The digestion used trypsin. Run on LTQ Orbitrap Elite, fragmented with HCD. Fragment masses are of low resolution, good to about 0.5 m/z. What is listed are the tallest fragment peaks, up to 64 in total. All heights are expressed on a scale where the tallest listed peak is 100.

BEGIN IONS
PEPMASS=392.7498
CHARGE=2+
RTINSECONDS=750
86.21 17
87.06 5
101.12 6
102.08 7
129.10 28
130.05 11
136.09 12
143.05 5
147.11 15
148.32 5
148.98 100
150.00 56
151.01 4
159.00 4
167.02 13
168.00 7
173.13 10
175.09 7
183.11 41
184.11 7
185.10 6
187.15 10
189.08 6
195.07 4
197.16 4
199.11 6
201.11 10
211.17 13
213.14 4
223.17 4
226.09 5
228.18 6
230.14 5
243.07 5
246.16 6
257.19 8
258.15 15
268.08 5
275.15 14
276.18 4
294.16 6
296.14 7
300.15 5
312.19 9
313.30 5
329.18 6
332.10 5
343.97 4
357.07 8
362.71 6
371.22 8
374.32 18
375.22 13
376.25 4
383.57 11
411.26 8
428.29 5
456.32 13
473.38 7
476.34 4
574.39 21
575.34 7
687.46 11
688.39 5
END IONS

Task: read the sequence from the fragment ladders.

Converting the precursor at m/z 392.7498 (2+) to neutral mass gives 783.485 Da.

y ladder, starting at 19.018 for water plus a proton, read from the C-terminus:
y1 147.11: +128.09 = K/Q
y2 275.15: +128.04 = K/Q
y3 374.32: +99.17 = V
y4 473.38: +99.06 = V
y5 574.39: +101.01 = T
y6 687.46: +113.07 = L/I
From the last y ion to the intact peptide (MH+): 97.03 = P

Reading from the N-terminal end, the b series starts at a proton (1.007):
b2 211.17: +210.16 = a gap consistent with L/I + P
b3 312.19: +101.02 = T
b4 411.26: +99.07 = V
From the last b ion up to MH+ less water: 355.22 = an open gap

Answer: the peptide is PLTVVQK, with calculated mass 783.485 Da. Caveat: nothing in these steps tells L from I or K from Q.

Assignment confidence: 0.99
Labelled peaks: {"a2": 183.11, "y1-H2O": 129.10, "y5": 574.39, "y3": 374.32, "immonium L/I": 86.21, "y1": 147.11, "y2-NH3": 258.15, "y2": 275.15, "b2": 211.17, "y4-NH3": 456.32, "y6": 687.46, "precursor-H2O²⁺": 383.57, "b3": 312.19, "b4": 411.26, "y2-H2O": 257.19, "y5 M+1": 575.34, "y4": 473.38, "b3-H2O": 294.16, "y6 M+1": 688.39}